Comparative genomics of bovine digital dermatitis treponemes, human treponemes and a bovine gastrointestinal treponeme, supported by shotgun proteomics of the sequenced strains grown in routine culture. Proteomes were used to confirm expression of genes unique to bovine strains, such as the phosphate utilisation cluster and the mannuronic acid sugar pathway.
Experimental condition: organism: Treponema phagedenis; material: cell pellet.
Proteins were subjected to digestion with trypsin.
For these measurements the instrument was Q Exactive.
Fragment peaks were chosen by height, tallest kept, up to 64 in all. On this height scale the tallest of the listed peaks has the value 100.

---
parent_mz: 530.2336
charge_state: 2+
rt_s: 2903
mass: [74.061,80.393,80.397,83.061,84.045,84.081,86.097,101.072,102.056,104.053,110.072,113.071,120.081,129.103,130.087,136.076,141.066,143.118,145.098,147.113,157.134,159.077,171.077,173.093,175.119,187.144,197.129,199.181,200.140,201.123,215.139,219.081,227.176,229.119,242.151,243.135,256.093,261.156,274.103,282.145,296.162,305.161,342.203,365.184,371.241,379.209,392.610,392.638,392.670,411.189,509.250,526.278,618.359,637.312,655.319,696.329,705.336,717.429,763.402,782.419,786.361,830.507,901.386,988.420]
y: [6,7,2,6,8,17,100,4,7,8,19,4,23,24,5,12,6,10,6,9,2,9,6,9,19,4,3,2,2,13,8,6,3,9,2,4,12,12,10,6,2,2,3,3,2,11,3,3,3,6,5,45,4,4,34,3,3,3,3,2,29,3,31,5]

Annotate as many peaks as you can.
175.119,y1 +R
379.209,y3 +GF
526.278,y4 +F
655.319,y5 +E
786.361,y6 +M
901.386,y7 +D
988.420,y8 +S
159.077,b2 +AS
274.103,b3 +D
305.161,y2-NH3
509.250,y4-NH3
637.312,y5-H2O
141.066,b2-H2O
256.093,b3-H2O
84.045,immonium E-H2O
102.056,immonium E
104.053,immonium M
120.081,immonium F

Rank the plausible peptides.
ASDMEFGFR
Confidence: secure
Lower-ranked matches: -

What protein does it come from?
Uncharacterized protein (FUT82_11905, A0AAE6IUL9, Treponema phagedenis), residues 22 to 30 (other genes whose proteins hold it: 3).

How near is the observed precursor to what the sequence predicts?
With a calculated m/z of 530.2318, the error comes to +3.3 ppm.

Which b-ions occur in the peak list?
b2 and b3.

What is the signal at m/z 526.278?
The ion y4 gives the peak at m/z 526.278; it corresponds to the last 4 residues (FGFR), charge 1+.